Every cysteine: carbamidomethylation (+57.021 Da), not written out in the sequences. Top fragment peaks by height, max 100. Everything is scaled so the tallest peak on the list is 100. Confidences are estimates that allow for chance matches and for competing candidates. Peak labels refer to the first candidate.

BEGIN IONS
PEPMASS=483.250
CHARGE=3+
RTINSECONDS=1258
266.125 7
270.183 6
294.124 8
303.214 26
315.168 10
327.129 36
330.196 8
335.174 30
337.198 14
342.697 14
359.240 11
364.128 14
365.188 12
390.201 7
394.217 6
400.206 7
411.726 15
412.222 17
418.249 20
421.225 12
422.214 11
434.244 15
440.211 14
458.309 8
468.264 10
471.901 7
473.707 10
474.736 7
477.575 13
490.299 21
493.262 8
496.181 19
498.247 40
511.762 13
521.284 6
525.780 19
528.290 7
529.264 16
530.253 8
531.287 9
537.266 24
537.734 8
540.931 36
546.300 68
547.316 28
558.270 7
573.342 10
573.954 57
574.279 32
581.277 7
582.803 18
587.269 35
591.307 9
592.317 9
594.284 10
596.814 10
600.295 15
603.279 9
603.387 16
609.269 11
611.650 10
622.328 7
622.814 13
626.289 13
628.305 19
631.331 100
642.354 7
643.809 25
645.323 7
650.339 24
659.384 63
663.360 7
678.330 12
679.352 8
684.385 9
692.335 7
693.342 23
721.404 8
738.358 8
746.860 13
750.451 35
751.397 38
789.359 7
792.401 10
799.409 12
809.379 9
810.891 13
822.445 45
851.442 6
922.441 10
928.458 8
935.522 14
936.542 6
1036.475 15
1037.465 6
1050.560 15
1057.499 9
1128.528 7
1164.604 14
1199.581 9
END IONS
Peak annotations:
303.214 y2 +RK
546.300 y4 +QD
659.384 y5 +L
330.196 y5++
822.445 y6 +Y
411.726 y6++
935.522 y7 +L
468.264 y7++
1050.560 y8 +D
525.780 y8++
1164.604 y9 +N
582.803 y9++
631.331 y10++ +P
421.225 y10+++
626.289 b5
789.359 b6 +Y
528.290 y4-H2O
529.264 y4-NH3
642.354 y5-NH3
622.328 y10-H2O++
622.814 y10-NH3++
266.125 b2-H2O
496.181 b4-NH3
609.269 b5-NH3
477.575 parent-NH3+++
327.129 internal-PND
440.211 internal-PNDL
603.279 internal-PNDLY
Sequence: WPNDLYLQDRK (99%)
Formula: C66H98N18O19
Monoisotopic mass: 1446.7256 Da
Intensity explained: 37%
Backbone bonds with an ion: 8 of 10
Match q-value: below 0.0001
From protein: Bifunctional ligase/repressor BirA (birA, P06709)
Position in protein: 173-183
Measured neutral mass: 1446.728 Da
Residues the ladder does not order: Q8-D9, R10-K11
Further peaks fit a co-eluting peptide: VIVGAHGVAAEEDHLVMGK/4 at m/z 483.75, with y3 335.174, y4 434.244, y6 684.385, y7 799.409, y8 928.458, y9 1057.499, y10 1128.528, y11 1199.581

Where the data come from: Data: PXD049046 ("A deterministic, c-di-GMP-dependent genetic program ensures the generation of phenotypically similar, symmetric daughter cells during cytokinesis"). Sampled organism(s): Myxococcus xanthus. Experimental condition: material: cells; treatment: biotin 100 µM and cephalexin 35 µg/ml; time: 4 h; medium: 1% CTT liquid medium; extract: streptavidin enrichment of biotinylated proteins, on-bead tryptic digest. Digestion: trypsin. Acquisition details: instrument Orbitrap Exploris 480, fragmentation HCD.